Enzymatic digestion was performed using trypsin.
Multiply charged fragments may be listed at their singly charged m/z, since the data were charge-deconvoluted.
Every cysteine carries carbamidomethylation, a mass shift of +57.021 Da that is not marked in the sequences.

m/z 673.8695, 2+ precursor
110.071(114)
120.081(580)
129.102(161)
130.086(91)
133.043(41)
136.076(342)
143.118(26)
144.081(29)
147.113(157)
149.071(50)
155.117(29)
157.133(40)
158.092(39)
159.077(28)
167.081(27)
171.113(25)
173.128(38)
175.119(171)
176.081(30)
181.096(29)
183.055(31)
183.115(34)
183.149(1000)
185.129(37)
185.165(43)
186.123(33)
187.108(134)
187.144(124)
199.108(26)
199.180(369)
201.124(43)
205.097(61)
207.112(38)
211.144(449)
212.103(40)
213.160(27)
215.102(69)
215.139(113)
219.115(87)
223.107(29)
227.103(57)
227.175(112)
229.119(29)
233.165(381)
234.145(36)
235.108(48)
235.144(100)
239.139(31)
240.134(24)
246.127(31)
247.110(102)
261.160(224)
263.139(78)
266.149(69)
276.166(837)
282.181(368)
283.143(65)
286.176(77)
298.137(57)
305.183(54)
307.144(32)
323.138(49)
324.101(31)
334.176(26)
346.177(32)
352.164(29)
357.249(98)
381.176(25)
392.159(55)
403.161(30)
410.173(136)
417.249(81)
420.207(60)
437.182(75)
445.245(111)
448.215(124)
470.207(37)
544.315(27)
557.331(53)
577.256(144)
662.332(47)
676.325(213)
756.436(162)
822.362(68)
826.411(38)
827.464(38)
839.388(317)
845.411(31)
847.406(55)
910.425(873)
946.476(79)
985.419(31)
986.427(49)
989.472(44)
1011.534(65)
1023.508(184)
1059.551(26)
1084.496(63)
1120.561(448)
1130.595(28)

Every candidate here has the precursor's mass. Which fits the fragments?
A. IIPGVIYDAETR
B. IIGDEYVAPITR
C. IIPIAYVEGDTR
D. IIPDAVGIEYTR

Candidate C. Matched b and y ion counts: 5 for A, 5 for B, 10 for C and 5 for D.

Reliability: 99%
Peak assignments: 910.425 y8; 276.166 y2; 1120.561 y10; 199.180 a2; 282.181 internal PIA; 136.076 immonium Y; 839.388 y7; 676.325 y6; 1023.508 y9; 175.119 y1; 577.256 y5; 448.215 y4; 227.175 b2; 445.245 internal PIAY; 822.362 y7-17; 158.092 y1-17; 544.315 internal PIAYV; 334.176 internal AYV